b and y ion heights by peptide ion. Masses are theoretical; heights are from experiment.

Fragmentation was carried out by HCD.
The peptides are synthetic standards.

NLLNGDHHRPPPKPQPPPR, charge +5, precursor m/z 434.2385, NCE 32
175.119 16 y1
228.134 8 b2
233.642 15 y4^2+
272.172 13 y2
346.198 15 y6^2+
369.224 22 y3
370.885 4 y10^3+
422.919 5 y11^3+
450.234 1 b12^3+
458.772 2 y8^2+
466.277 100 y4
468.605 13 y12^3+
507.298 14 y9^2+
514.292 16 y13^3+
552.634 3 y14^3+
555.825 24 y10^2+
571.641 23 y15^3+
594.336 4 y5
609.656 39 y16^3+
633.875 6 y11^2+
647.350 3 y17^3+
691.389 27 y6
702.405 7 y12^2+
770.934 3 y13^2+
916.536 5 y8
1110.642 2 y10

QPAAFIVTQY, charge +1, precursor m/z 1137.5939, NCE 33
226.119 9 b2
297.156 27 b3
310.140 14 y2
368.193 32 b4
411.187 14 y3
515.261 95 b5
628.345 100 b6
727.414 41 b7
828.461 18 b8
956.520 14 b9

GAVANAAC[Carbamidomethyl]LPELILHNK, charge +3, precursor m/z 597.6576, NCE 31
129.066 8 b2
147.113 3 y1
228.134 43 b3
261.156 14 y2
299.171 8 b4
398.215 22 y3
413.214 2 b5
482.285 23 y8^2+
484.251 2 b6
511.299 21 y4
538.827 6 y9^2+
618.842 9 y10^2+
624.383 11 y5
654.361 14 y11^2+
689.879 11 y12^2+
715.319 1 b8
737.467 11 y6
746.901 12 y13^2+
782.419 18 y14^2+
831.953 2 y15^2+
866.509 5 y7
963.562 100 y8
1076.646 16 y9
1236.677 16 y10
1307.714 6 y11
1378.751 1 y12

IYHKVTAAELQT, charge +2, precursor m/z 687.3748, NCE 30
120.066 15 y1
248.124 79 y2
277.155 10 b2
361.208 16 y3
407.235 5 b7^2+
414.214 51 b3
442.753 17 b8^2+
480.772 6 y9^2+
507.274 93 b9^2+
542.309 33 b4
549.301 11 y10^2+
563.816 85 b10^2+
627.846 45 b11^2+
641.377 36 b5
742.425 19 b6
813.462 21 b7
884.499 38 b8
960.536 9 y9
1013.541 100 b9
1097.595 5 y10
1126.625 68 b10

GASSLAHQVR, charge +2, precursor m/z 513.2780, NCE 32
129.066 15 b2
175.119 14 y1
216.098 10 b3
274.187 10 y2
303.130 6 b4
305.675 13 y5^2+
362.217 12 y6^2+
402.246 24 y3
405.733 27 y7^2+
416.214 4 b5
449.249 59 y8^2+
484.767 11 y9^2+
487.251 3 b6
539.305 72 y4
610.342 100 y5
624.310 6 b7
723.426 31 y6
752.369 4 b8
810.458 25 y7
851.437 4 b9
897.490 22 y8

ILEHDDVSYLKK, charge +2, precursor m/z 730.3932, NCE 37
147.113 83 y1
227.175 58 b2
275.208 100 y2
388.292 33 y3
493.277 25 b4
551.355 16 y4
552.788 81 y9^2+
608.304 50 b5
617.309 8 y10^2+
638.387 27 y5
673.851 11 y11^2+
723.331 62 b6
737.456 33 y6
822.399 49 b7
852.483 24 y7
909.431 35 b8
967.509 63 y8
1072.495 32 b9
1104.568 32 y9
1185.579 7 b10
1233.611 20 y10
1346.695 5 y11

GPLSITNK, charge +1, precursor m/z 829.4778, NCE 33
147.113 15 y1
155.081 29 b2
261.156 30 y2
268.166 26 b3
355.198 42 b4
362.203 100 y3
468.282 11 b5
475.287 30 y4
562.320 46 y5
569.329 9 b6
683.372 5 b7
772.456 5 y7

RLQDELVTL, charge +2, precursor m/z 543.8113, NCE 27
132.102 14 y1
233.150 86 y2
321.664 3 b5^2+
332.218 2 y3
378.206 5 b6^2+
398.251 2 b3
427.740 3 b7^2+
478.264 24 b8^2+
513.278 5 b4
642.321 22 b5
755.405 60 b6
854.473 100 b7
955.521 13 b8

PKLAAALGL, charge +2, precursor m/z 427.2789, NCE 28
132.102 49 y1
189.123 100 y2
226.155 14 b2
276.679 2 b6^2+
302.207 13 y3
333.221 4 b7^2+
339.239 6 b3
361.732 3 b8^2+
410.276 9 b4
481.313 12 b5
552.350 62 b6
665.434 64 b7
722.456 37 b8
756.498 6 y8

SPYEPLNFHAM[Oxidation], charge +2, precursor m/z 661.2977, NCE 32
166.053 40 y1
185.092 51 b2
237.090 12 y2
348.155 51 b3
374.149 33 y3
423.202 14 y7^2+
477.198 37 b4
521.218 15 y4
617.782 5 y10^2+
635.261 17 y5
748.345 8 y6
845.397 100 y7
974.440 17 y8
1137.503 11 y9

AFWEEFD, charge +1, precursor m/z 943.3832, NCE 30
134.045 29 y1
219.113 63 b2
281.113 65 y2
405.192 100 b3
534.235 76 b4
663.277 34 b5
810.346 12 b6

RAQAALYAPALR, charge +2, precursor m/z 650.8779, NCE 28
175.119 100 y1
228.146 4 b2
288.203 3 y2
356.204 6 b3
387.716 6 b7^2+
423.235 12 b8^2+
427.241 4 b4
456.293 12 y4
471.761 9 b9^2+
498.278 7 b5
507.280 7 b10^2+
527.330 6 y5
690.393 11 y6
774.426 19 b7
803.477 8 y7
845.463 58 b8
874.515 9 y8
945.552 8 y9
1013.553 19 b10
1073.610 9 y10
1126.637 43 b11